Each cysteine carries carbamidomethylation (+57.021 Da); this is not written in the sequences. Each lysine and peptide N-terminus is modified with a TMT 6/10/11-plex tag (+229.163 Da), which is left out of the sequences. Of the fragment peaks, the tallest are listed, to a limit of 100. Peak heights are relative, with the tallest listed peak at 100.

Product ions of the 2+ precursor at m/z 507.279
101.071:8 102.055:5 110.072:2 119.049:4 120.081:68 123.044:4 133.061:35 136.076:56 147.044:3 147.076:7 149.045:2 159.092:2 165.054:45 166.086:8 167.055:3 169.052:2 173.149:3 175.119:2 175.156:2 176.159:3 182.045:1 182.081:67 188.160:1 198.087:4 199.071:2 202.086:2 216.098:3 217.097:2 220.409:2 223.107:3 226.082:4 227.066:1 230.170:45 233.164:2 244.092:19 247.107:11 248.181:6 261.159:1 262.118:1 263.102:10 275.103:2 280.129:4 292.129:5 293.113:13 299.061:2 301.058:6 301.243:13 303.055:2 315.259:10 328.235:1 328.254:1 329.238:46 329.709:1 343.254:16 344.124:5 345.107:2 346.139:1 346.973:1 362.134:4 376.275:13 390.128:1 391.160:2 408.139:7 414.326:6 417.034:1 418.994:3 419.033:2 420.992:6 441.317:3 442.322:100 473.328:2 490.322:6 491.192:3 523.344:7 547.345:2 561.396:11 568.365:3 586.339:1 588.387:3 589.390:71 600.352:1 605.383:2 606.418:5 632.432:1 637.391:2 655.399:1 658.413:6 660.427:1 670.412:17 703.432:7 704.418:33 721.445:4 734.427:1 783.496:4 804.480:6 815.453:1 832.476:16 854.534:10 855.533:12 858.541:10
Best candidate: LYVEGGF (prob. 85%) / LVYEGGF (prob. 5%)
These differ by one swap of neighbours.
Elemental formula: C46[13C]4H73N8[15N]O13; Monoisotopic mass: 1012.5432 Da; Intensity explained: 22%; Backbone bonds with an ion: 5 of 6; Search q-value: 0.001; Order taken from the database: Y2-V3
Labelled peaks (top candidate): imm(E) = 102.055, imm(F) = 120.081, imm(Y) = 136.076, y1 = 166.086, y2 = 223.107, tag ion = 230.170, y3-H2O = 262.118, y3 = 280.129, a1 = 315.259, b1 = 343.254, y4-H2O = 391.160, b3 = 605.383, b4 = 734.427

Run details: Taxon: Oceanidesulfovibrio marinus. Sample conditions: run type: fraction series; strain: CS1; material: cells. Enzyme: trypsin. Instrument = Q Exactive Plus; fragmentation = HCD.